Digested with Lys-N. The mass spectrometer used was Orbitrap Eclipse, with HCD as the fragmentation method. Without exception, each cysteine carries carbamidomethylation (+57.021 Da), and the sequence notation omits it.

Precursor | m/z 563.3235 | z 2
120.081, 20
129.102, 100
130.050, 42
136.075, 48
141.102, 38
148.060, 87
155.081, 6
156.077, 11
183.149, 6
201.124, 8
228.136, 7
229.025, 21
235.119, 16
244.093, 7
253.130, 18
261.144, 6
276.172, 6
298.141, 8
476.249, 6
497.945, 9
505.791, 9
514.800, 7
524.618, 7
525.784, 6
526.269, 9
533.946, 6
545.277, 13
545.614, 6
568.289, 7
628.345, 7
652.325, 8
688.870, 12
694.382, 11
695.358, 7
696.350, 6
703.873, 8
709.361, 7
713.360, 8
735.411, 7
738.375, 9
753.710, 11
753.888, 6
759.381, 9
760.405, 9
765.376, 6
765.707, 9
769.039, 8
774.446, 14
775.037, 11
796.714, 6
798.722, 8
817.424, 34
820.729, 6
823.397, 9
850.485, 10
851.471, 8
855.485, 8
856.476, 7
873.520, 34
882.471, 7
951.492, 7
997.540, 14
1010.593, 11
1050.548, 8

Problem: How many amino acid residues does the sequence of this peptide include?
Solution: Residues: 10.

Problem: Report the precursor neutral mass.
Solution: Taking the proton mass 1.00728 off the m/z and then multiplying by 2 gives 1124.632 Da.

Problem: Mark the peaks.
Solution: y_2 +HP at 253.130 | y_8 at 850.485 | y_9 +F at 997.540 | b_2 +KF at 276.172 | b_7 at 774.446 | b_8 +V at 873.520 | b_9 +H at 1010.593 | b_9^2 at 505.791 | y_2-H2O at 235.119 | b_8-NH3 at 856.476 | Imm-F at 120.081

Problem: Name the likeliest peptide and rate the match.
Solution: KFGTINIVHP
P(correct): 99%
Alternatives: n/a